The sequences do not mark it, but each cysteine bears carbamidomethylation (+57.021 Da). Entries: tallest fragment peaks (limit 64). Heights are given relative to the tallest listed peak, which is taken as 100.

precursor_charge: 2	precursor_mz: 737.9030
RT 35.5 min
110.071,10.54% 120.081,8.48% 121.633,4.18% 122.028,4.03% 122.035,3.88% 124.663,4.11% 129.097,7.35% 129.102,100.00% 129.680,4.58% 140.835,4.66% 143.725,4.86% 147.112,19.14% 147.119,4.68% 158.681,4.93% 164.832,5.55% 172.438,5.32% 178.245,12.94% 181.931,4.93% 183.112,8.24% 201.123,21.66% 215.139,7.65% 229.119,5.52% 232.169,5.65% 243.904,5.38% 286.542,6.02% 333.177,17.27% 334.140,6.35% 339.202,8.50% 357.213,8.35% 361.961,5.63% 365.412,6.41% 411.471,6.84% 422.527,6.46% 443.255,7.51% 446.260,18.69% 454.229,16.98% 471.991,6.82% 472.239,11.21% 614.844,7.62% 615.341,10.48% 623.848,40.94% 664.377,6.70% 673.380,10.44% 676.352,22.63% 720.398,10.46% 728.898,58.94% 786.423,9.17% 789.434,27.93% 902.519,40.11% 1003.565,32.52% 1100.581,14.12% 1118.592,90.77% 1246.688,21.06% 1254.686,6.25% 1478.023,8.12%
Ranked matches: {"EVKDTIITELGEK": "99%"}
PTMs: none
Molecular formula: C64H111N15O24
Calculated monoisotopic mass: 1473.7926 Da
Error: -0.8 ppm
Explained intensity: 76%
Explained peaks: y1 147.11; y3 333.18; y4 446.26; y6 676.35; y7 789.43; y8 902.52; y9 1003.57; y10 1118.59; y11 1246.69; y11++ 623.85; y12++ 673.38; b2 229.12; b3 357.21; b4 472.24; y1-H2O 129.10; y10-H2O 1100.58; y11-H2O++ 614.84; y12-H2O++ 664.38; b3-H2O 339.20; b4-H2O 454.23; a2 201.12; precursor-H2O++ 728.90; int(TI) 215.14; y11-H2O++ M+1 615.34

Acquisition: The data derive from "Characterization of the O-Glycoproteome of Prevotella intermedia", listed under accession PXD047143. Organism(s): Prevotella intermedia ATCC 25611 = DSM 20706. Sample details: strain: ATCC 25611. The digest was prepared with trypsin. Acquisition was done on Orbitrap Fusion Lumos.